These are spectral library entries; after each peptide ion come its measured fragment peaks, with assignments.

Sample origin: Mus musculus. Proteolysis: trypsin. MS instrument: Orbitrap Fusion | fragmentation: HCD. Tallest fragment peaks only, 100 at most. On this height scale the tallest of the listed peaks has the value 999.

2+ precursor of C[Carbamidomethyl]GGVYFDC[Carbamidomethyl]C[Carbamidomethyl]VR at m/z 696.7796
101.072,37; 103.033,24; 103.310,30; 107.242,26; 110.072,57; 119.060,26
120.081,40 (immonium F); 120.975,28; 136.076,223 (immonium Y); 149.485,32; 149.513,45; 149.521,42
149.531,52; 149.540,90; 149.549,188; 149.559,311; 149.570,268; 149.579,146
149.589,92; 149.598,50; 149.607,55; 149.616,36; 149.635,31; 149.644,32
153.180,34; 158.093,73 (y_1-NH3); 160.088,36; 165.926,33; 170.889,41; 173.501,116
175.120,291 (y_1); 175.918,36; 178.963,43; 184.073,49; 190.065,47 (a_2); 206.428,39
218.061,312 (b_2); 230.061,47; 230.115,65; 257.072,52 (b_3-H2O); 258.055,107; 275.082,999 (b_3)
275.096,51; 288.205,445; 316.621,48; 336.933,56; 346.156,217 (a_4); 363.710,48
374.151,90 (b_4); 420.248,60; 444.244,49; 487.185,49; 492.193,52; 594.252,347 (y_4)
648.427,50; 692.249,67 (y_5-NH3); 709.281,131 (y_5); 772.718,60; 856.349,326 (y_6); 876.487,54
918.944,49; 964.925,84; 1019.413,389 (y_7); 1020.416,576; 1097.338,49; 1119.480,58
1163.629,115; 1173.518,73; 1175.506,56 (y_9); 1176.505,147; 1233.522,79; 1244.424,57
1304.749,50
Est. probability: 99%

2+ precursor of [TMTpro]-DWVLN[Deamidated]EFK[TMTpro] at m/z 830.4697
102.055,70 (immonium E); 103.747,66; 104.176,58; 110.293,86; 115.687,67; 120.081,262 (immonium F)
121.213,99; 122.863,79; 125.452,82; 136.076,195; 140.058,77; 161.696,104
173.496,769; 173.505,330; 193.922,102; 196.708,98; 198.944,113; 202.228,99
214.092,100; 230.171,285; 233.181,147; 242.772,104; 249.368,101; 305.216,220 (tag ion)
355.200,137; 388.290,256; 420.243,999 (b_1); 436.257,191; 451.323,635 (y_1); 473.349,115
476.997,98; 477.043,143; 477.086,140; 568.299,144; 578.329,167 (a_2); 598.392,219 (y_2)
606.324,536 (b_2); 618.416,111; 677.400,133 (a_3); 705.391,829 (b_3); 727.435,696 (y_3); 797.933,139
818.475,518 (b_4); 842.462,736 (y_4); 891.443,151; 933.505,728 (b_5); 955.544,474 (y_5); 985.223,203
995.982,148; 1062.549,251 (b_6); 1091.622,134; 1240.701,239 (y_7); 1313.188,143; 1378.885,162
1498.780,270; 1502.806,240; 1503.787,132; 1504.823,200; 1670.716,129
Est. probability: 99%